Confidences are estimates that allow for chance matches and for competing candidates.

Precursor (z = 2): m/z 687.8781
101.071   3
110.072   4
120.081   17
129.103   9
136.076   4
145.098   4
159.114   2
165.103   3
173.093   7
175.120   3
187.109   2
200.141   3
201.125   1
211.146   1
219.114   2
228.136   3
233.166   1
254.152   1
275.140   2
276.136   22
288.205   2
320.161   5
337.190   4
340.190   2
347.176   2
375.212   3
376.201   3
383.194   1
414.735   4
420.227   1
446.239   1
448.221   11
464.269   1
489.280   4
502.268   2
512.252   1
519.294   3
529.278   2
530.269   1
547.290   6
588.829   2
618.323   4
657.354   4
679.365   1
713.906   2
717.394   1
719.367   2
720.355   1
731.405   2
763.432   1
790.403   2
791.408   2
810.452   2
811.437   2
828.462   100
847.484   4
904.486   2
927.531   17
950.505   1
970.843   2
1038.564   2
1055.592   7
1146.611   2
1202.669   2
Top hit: TAFQVPIEISNR
Estimated confidence: near certain, 99%
Modified residues: none
Molecular formula: C61H99N17O19
Calculated mass: 1373.7303 Da
Mass error: +8.2 ppm
Cleavages seen: 8 of 11
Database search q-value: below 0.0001
Organism: Acididesulfobacillus acetoxydans
Measured neutral mass: 1373.742 Da
Order not shown by the fragments: T1-A2, I9-N11
Peak annotations:
828.462,y7
276.136,internal FQ
927.531,y8
120.081,imm(F)
448.221,b4
173.093,b2
1055.592,y9
547.290,b5
320.161,b3
145.098,a2
414.735,y7^2
618.323,y5
489.280,y4
228.136,internal QV
101.071,imm(Q)
175.120,y1
519.294,y9-H2O^2
200.141,internal QV-CO
811.437,y7-NH3
1202.669,y10
347.176,internal AFQ
1038.564,y9-NH3
529.278,b5-H2O
340.190,internal PIE
731.405,y6
810.452,y7-H2O
219.114,internal AF
420.227,a4
201.125,internal IS
679.365,prec-NH3^2
446.239,internal AFQV
464.269,y8^2
530.269,b5-NH3
211.146,internal PI

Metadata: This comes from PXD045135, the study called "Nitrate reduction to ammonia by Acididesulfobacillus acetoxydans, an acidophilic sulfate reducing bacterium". Sample from Acididesulfobacillus acetoxydans. Conditions of this sample: strain: DSM 29876; material: cells; medium: anoxic basal medium with glycerol and yeast extract; time: mid-exponential phase; treatment: nitrate as electron acceptor (20 mM nitrate). Protease: trypsin. Instrument and fragmentation method: Orbitrap Exploris 480, HCD.